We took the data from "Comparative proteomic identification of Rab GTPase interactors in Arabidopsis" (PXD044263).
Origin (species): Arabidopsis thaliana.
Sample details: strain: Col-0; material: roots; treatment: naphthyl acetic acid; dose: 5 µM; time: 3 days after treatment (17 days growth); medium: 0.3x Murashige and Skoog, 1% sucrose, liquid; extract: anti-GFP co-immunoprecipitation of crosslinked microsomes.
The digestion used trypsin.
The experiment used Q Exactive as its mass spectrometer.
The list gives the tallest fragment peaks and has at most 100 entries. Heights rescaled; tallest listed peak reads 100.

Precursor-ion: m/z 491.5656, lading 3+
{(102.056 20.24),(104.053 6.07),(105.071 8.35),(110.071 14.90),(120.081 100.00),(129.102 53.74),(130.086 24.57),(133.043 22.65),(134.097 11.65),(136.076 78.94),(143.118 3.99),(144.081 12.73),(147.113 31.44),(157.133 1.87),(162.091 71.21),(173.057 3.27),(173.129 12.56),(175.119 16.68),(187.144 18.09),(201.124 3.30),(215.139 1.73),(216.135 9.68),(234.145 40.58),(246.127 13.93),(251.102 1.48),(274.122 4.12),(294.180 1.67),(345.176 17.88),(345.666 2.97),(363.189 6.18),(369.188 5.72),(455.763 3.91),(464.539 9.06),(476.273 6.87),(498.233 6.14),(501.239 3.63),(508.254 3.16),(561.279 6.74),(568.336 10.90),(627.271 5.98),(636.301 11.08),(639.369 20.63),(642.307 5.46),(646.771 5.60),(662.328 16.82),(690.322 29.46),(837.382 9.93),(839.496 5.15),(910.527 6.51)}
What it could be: {"(ac)-FTRNEFC(cam)LESK": 0.85}
Modified residues: acetylation on the N-terminus and carbamidomethylation on C7; Molecular formula: C64H97N17O21S; Calculated mass: 1471.6766 Da; Share of listed intensity explained: 65%; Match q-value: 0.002; Observed mass: 1471.675 Da
Identified fragments:
y1: 147.113
y2: 234.145
y3: 363.189
y4: 476.273
y5: 636.301
y10^2: 642.307
b4: 561.279
b5: 690.322
b5^2: 345.666
b6: 837.382
y1-H2O: 129.102
y1-NH3: 130.086
y2-H2O: 216.135
y3-H2O: 345.176
a1: 162.091
a5: 662.328
int(C(cam)L-CO): 246.127
int(C(cam)L): 274.122
int(TRNE): 501.239
imm(E): 102.056
imm(F): 120.081
imm(C(cam)): 133.043